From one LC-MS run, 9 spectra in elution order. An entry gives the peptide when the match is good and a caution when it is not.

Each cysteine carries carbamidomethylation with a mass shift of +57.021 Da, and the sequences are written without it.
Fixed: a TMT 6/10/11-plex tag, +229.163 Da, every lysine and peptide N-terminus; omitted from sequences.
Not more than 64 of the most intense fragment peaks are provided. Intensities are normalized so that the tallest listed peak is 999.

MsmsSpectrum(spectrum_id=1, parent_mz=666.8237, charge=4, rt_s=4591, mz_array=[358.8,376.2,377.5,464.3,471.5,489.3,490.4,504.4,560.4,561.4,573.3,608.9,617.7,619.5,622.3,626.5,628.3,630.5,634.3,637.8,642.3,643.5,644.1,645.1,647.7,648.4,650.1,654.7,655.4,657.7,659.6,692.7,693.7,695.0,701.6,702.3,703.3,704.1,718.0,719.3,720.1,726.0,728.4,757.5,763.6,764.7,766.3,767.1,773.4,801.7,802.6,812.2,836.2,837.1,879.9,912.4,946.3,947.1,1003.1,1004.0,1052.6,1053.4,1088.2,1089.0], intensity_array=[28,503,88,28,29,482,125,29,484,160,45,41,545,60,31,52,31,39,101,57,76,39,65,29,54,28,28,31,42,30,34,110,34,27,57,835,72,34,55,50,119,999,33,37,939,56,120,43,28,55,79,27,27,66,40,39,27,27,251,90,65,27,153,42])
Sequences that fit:
1. NHPGSDTS[Phospho]PEAEASSGGGGVALK isolated at M+1 - 0.70
2. NHPGSDT[Phospho]SPEAEASSGGGGVALK isolated at M+1 - 0.10
3. NHPGSDTSPEAEASS[Phospho]GGGGVALK isolated at M+1 - 0.05
4. NHPGSDTSPEAEAS[Phospho]SGGGGVALK isolated at M+1 - 0.05
Same sequence; the site is what is uncertain.
Annotation (top candidate): b10-H3PO4^2 617.7, y1 376.2, y3 560.4, y2 489.3, b19^2 1003.1, y3 M+1 561.4, b21^2 1088.2, y2 M+1 490.4, b12^2 766.3, b11-H2O^2 692.7, b20^2 1052.6, y4 659.6, b8-H3PO4^2 504.4, y6 773.4

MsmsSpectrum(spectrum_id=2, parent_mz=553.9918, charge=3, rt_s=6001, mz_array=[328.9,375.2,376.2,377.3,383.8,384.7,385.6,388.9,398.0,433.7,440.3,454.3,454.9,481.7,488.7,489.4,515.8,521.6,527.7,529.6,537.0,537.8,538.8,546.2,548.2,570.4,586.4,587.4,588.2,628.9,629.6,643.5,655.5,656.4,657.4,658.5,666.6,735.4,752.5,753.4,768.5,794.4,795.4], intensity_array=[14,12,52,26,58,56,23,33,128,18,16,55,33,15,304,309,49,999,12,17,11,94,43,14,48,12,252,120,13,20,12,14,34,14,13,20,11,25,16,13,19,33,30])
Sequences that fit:
1. VLQSHIS[Phospho]PLK - 0.99
Matched intensity: 72%
Annotation: precursor-H3PO4^3 521.6, y2 489.4, b7-H3PO4^2 488.7, y3 or b8^2 586.4, b5^2 398.0, b6^2 454.3, y1 376.2, precursor-H2O^3 548.2, y4-H3PO4 655.5, b5 794.4, y4-H2O 735.4, y4-H3PO4 M+1 656.4

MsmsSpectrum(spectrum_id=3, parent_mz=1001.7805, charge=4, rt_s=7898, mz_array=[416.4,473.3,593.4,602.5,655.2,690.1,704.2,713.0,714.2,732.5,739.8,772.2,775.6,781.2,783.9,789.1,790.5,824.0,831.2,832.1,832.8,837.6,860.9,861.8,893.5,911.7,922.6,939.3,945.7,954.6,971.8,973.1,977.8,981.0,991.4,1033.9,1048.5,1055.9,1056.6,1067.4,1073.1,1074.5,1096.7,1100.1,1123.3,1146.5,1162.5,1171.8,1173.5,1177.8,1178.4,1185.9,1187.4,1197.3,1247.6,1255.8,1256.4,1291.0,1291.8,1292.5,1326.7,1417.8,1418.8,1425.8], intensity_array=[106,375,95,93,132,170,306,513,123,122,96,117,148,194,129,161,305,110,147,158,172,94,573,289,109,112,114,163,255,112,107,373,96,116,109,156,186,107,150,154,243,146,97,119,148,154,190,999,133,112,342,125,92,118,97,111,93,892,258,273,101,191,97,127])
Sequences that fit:
1. ADPVLLNNHSNLKPAPTVPAAPSS[Phospho]PDATSEPK isolated at M+1 - 0.45
2. ADPVLLNN[Deamidated]HSNLKPAPTVPAAPSSPDAT[Phospho]SEPK - 0.10
3. ADPVLLN[Deamidated]NHSNLKPAPTVPAAPSSPDAT[Phospho]SEPK - 0.10
4. ADPVLLNNHSNLKPAPTVPAAPS[Phospho]SPDATSEPK isolated at M+1 - 0.10
Annotation (top candidate): b21^3 860.9, y11^2 713.0, y2 473.3, y5 790.5, b26^3 or b8-H2O 1048.5, y17^2 981.0, b2 416.4, y11-H3PO4 1326.7, y3 or b9^2 602.5

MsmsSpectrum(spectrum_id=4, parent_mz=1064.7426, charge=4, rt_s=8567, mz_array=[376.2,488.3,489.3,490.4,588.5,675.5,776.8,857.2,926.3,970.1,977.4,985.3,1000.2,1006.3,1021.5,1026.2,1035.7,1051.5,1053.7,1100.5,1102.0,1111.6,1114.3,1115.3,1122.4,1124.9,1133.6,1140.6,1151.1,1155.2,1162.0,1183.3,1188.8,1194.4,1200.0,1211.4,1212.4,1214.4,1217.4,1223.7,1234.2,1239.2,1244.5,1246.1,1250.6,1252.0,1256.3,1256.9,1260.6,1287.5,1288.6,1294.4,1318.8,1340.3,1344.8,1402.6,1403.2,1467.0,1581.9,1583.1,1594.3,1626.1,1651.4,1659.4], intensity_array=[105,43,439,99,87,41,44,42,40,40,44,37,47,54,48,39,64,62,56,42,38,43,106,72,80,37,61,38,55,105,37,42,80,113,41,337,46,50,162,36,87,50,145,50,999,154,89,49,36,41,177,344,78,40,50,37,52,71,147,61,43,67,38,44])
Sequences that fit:
1. ES[Phospho]ESDQEPEEEIGMTSEKNDETESTETSVLK isolated at M+1 - 0.45
2. ESES[Phospho]DQEPEEEIGMTSEKNDETESTETSVLK isolated at M+1 - 0.40
3. ES[Phospho]ESDQEPEEEIGMTSEKN[Deamidated]DETESTETSVLK - 0.05
Annotation (top candidate): y2 489.3, b8 1211.4, b23^2 1581.9, b8-NH3 1194.4, b7 1114.3, y1 376.2, y2 M+1 490.4, y3 588.5, b7 M+1 1115.3, b8 M+1 1212.4, b5 857.2, y4 675.5, b18^2 1287.5, b9 1340.3, b6 985.3

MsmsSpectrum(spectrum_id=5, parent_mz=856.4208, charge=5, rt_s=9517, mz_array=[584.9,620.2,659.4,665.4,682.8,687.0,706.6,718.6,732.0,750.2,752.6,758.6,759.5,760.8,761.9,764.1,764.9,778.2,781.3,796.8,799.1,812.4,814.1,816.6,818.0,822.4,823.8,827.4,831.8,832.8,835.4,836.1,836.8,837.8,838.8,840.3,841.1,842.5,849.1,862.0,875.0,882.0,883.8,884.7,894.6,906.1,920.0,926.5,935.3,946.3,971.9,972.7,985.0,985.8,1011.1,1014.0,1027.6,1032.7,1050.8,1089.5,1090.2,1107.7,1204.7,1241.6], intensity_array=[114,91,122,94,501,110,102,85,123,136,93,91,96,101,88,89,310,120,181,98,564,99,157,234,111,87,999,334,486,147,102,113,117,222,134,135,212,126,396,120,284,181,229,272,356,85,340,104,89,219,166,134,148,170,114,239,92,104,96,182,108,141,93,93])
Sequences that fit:
1. ELCSGPARS[Phospho]PPVAMETASTGMAAVPDALDHSPSSTLK isolated at M+1 - 0.75
Annotation: y13^2 799.1, b10^2 or b11-H3PO4^2 682.8, b13^2 816.6, b14^2 882.0, y20^2 1107.7, precursor-H3PO4^5 836.8, b17^2 1032.7, b7-H2O 926.5

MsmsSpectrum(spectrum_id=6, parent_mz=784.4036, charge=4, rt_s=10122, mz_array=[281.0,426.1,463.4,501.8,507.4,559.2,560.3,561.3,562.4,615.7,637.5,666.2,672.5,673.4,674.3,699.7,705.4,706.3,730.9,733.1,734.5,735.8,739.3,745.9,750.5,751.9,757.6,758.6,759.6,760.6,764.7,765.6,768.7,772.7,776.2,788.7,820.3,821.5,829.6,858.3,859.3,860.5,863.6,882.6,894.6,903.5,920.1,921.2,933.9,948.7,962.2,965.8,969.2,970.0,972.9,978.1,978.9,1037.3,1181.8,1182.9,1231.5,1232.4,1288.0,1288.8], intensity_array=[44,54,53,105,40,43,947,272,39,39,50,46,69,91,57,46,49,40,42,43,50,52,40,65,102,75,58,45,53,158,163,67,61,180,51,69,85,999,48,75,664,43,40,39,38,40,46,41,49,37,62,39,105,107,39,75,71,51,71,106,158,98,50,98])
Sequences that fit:
1. QPS[Phospho]WERS[Phospho]PAASAPSLPPAAAVLPSK isolated at M+1 - 0.25
2. QPSWERS[Phospho]PAAS[Phospho]APSLPPAAAVLPSK isolated at M+1 - 0.20
3. QPSWERSPAAS[Phospho]APS[Phospho]LPPAAAVLPSK isolated at M+1 - 0.10
4. QPSWERS[Phospho]PAASAPS[Phospho]LPPAAAVLPSK isolated at M+1 - 0.10
Same sequence; the site is what is uncertain.
Annotation (top candidate): y3 560.3, y3 M+1 561.3, y5 772.7, b21^2 1231.5, b15-H2O^2 969.2, b10^2 750.5, y4 673.4, b12-H2O^2 820.3, y2 463.4

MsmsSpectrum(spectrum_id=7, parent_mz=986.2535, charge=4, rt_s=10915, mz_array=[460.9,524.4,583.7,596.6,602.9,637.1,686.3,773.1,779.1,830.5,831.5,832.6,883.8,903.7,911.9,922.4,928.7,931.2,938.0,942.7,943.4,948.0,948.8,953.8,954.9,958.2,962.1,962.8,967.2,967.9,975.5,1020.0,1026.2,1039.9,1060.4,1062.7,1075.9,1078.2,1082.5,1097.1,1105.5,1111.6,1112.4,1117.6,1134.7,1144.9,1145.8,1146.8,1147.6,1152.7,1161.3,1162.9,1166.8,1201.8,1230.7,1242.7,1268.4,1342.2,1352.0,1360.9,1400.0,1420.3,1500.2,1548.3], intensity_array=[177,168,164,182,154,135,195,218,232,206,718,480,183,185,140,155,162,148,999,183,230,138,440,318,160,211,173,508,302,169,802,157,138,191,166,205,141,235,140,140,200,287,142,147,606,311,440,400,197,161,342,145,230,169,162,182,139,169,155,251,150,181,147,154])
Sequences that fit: unidentified

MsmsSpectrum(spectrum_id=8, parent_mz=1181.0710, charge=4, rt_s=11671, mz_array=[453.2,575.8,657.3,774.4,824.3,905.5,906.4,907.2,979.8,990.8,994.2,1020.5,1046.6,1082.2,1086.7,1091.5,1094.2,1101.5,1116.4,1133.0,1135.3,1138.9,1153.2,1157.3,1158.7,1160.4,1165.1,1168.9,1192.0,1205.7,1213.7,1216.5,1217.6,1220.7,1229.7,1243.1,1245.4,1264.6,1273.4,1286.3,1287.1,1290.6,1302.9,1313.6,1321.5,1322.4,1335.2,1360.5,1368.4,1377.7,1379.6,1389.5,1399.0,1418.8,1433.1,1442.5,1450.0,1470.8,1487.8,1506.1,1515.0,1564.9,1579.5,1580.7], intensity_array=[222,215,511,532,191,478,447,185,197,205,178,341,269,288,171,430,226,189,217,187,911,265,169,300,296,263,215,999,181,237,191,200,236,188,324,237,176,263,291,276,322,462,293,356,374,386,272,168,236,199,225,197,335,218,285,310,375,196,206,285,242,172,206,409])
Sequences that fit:
1. NSGPVSEVNTGFS[Phospho]PEVKEELN[Deamidated]GSFLNQTEADPSVDMK - 0.65
2. NSGPVSEVNTGFS[Phospho]PEVKEELNGSFLN[Deamidated]QTEADPSVDMK - 0.05
Annotation (top candidate): y6 905.5, y8 1091.5, y10 M+1 1322.4, b23^2 1450.0, y10 1321.5, y7 1020.5, y6^2 453.2, b12 1418.8, b13-H3PO4 1487.8, b21^2 1377.7, y9 1220.7

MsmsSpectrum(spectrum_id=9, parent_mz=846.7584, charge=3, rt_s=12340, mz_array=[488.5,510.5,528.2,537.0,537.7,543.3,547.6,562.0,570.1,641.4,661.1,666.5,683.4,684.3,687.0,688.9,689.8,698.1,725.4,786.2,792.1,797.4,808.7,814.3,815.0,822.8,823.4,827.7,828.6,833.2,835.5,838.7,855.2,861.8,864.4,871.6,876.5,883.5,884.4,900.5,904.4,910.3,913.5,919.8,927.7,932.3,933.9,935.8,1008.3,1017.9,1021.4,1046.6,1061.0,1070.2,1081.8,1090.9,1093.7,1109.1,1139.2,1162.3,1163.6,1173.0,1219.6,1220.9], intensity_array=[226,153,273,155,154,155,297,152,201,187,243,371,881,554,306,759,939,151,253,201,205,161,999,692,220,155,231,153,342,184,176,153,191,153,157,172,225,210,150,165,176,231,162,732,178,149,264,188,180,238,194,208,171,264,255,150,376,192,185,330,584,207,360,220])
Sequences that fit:
1. GGGGGGS[Phospho]PGPTAGPEPLSLPGILHF - 0.55
Annotation: y6 683.4, y13^2 688.9, precursor-H3PO4^3 814.3, y10 1093.7, b13 1219.6, b17^2 828.6, b12 1162.3, y8 883.5, b7-H3PO4 641.4, y18^2 900.5, y8 M+1 884.4

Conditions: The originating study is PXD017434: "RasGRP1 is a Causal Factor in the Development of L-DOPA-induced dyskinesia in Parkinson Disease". Taxonomy: Mus musculus. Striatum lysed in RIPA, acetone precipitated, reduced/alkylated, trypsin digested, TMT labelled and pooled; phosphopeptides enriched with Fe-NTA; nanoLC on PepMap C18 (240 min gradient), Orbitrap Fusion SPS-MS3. Sample details: material: striatum; treatment: L-DOPA; extract: phosphopeptide enrichment (Fe-NTA). Protein digestion was performed with trypsin. Fragmentation: CID; instrument: Orbitrap Fusion. Fragment masses are of low resolution, good to about 0.5 m/z.